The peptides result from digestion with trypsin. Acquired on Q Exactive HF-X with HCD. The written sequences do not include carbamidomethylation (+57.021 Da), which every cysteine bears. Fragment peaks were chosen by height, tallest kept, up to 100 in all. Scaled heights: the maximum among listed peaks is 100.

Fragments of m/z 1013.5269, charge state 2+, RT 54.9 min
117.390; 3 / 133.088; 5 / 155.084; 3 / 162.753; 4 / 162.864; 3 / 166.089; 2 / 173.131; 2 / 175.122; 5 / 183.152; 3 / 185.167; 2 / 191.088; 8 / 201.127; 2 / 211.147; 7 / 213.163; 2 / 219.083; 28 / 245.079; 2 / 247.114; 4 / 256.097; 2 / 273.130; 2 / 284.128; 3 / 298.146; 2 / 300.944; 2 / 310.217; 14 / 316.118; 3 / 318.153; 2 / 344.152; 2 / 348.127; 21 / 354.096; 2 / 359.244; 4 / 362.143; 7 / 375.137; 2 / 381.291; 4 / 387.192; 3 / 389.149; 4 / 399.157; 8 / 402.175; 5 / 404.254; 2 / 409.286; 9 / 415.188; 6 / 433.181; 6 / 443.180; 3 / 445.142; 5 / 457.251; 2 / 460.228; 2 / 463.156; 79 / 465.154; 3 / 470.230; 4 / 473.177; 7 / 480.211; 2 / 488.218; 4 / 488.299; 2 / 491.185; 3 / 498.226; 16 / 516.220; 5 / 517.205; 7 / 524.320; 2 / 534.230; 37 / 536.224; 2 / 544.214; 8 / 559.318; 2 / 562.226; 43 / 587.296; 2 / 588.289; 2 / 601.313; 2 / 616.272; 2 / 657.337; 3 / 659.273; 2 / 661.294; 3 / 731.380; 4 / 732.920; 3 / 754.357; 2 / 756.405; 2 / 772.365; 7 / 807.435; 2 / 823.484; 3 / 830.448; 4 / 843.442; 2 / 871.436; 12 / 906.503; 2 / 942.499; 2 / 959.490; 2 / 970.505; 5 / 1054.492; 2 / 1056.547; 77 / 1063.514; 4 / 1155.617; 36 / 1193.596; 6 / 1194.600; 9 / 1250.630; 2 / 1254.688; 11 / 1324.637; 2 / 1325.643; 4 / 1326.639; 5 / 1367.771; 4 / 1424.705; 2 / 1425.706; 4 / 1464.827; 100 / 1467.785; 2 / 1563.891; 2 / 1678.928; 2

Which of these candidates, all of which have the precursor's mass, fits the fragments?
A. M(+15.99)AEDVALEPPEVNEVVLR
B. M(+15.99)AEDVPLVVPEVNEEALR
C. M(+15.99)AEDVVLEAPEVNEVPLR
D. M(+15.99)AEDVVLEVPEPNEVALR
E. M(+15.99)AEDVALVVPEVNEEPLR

Selected: B, M(+15.99)AEDVPLVVPEVNEEALR.

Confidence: secure
Peak labels:
- y1, 175.12
- y3, 359.24
- y6, 731.38
- y7, 830.45
- y8, 959.49
- y9, 1056.55
- y10, 1155.62
- y11, 1254.69
- y12, 1367.77
- y13, 1464.83
- y13++, 732.92
- y14, 1563.89
- y15, 1678.93
- b2, 219.08
- b3, 348.13
- b4, 463.16
- b5, 562.23
- b7, 772.37
- b8, 871.44
- b9, 970.51
- b2-CH4SO, 155.08
- b3-CH4SO, 284.13
- b4-CH4SO, 399.16
- b4-H2O, 445.14
- b5-CH4SO, 498.23
- b5-H2O, 544.21
- b7-H2O, 754.36
- b8-CH4SO, 807.44
- b9-CH4SO, 906.50
- a2, 191.09
- a5, 534.23
- a8, 843.44
- int. PL-CO, 183.15
- int. LV-CO, 185.17
- int. PL, 211.15
- int. LV, 213.16
- int. ED, 245.08
- int. VPL, 310.22
- int. AED, 316.12
- int. EDV, 344.15
- int. VPLV, 409.29
- int. AEDV, 415.19